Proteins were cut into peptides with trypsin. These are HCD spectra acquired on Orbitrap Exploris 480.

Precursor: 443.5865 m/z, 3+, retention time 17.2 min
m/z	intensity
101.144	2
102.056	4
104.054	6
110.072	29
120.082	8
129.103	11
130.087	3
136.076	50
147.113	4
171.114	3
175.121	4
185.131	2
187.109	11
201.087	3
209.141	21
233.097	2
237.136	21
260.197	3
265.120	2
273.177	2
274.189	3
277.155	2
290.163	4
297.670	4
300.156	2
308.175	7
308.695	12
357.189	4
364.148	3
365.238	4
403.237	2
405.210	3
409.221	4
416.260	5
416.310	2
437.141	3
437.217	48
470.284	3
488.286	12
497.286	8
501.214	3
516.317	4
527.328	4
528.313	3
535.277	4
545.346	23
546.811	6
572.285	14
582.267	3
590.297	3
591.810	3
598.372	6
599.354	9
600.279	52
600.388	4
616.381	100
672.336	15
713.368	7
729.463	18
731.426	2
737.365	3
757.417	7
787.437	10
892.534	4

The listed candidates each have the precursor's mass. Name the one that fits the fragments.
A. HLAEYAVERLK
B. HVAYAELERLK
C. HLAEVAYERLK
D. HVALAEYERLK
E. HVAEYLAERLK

Chosen: E (HVAEYLAERLK).

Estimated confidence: high, 99%
Labelled peaks:
147.113 → y1
260.197 → y2
545.346 → y4
273.177 → y4++
616.381 → y5
308.695 → y5++
729.463 → y6
365.238 → y6++
892.534 → y7
546.811 → y9++
237.136 → b2
308.175 → b3
437.217 → b4
600.279 → b5
713.368 → b6
357.189 → b6++
535.277 → b9++
591.810 → b10++
129.103 → y1-H2O
130.087 → y1-NH3
527.328 → y4-H2O
528.313 → y4-NH3
598.372 → y5-H2O
599.354 → y5-NH3
290.163 → b3-H2O
582.267 → b5-H2O
209.141 → a2
409.221 → a4
572.285 → a5
171.114 → int(VA)
185.131 → int(LA)
201.087 → int(AE)
277.155 → int(YL)
300.156 → int(VAE)
102.056 → imm(E)
110.072 → imm(H)
136.076 → imm(Y)